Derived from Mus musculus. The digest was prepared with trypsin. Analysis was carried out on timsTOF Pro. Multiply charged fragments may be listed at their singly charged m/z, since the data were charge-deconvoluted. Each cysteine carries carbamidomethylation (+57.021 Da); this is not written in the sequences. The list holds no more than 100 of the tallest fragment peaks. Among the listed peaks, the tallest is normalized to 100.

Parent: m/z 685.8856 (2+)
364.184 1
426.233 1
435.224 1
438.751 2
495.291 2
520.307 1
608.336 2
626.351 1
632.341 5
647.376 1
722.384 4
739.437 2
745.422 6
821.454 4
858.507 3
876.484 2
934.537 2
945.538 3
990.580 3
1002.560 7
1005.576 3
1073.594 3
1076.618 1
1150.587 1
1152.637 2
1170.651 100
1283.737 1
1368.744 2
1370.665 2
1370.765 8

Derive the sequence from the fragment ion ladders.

Precursor m/z 685.8856 at 2+ works out to 1369.757 Da neutral mass.

The y series is read from the C-terminus and starts from water plus a proton (19.018):
y 632.341: +613.323 = a gap that this step does not resolve
y 745.422: +113.081 = L/I
y 858.507: +113.085 = L/I
y 945.538: +87.031 = S
y 1002.560: +57.022 = G
y 1073.594: +71.034 = A
y 1170.651: +97.057 = P
y 1283.737: +113.086 = L/I
The last y ion falls 87.03 short of MH+, which corresponds to S

Reading from the N-terminal end, the b series starts at a proton (1.007):
b 426.233: +425.226 = a gap that this step does not resolve
b 626.351: +200.118 = perhaps L/I + S, or T + V (order unknown)
b 739.437: +113.086 = L/I
b 1076.618: +337.181 = a gap that this step does not resolve
Gap from the last b ion to MH+ - H2O: 276.14 = perhaps L/I + Y (order unknown)

That gives SLPAGSLL<gap 337.181><gap 276.14>; these steps do not settle the rest. L = Leu or Ile.

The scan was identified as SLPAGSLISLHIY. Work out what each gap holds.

337.181 = SLH (calculated 337.175)
276.14 = IY (calculated 276.147)
The whole peptide comes to 1369.761 Da, against 1369.757 measured.

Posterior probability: 0.99
Peak annotations: b(5) at 426.233, b(7)-H2O at 608.336, b(7) at 626.351, y(5) at 632.341, b(8) at 739.437, y(6) at 745.422, y(7) at 858.507, y(8) at 945.538, y(9) at 1002.560, y(10) at 1073.594, b(11) at 1076.618, y(11)-H2O at 1152.637, y(11) at 1170.651, y(12) at 1283.737, parent at 1370.765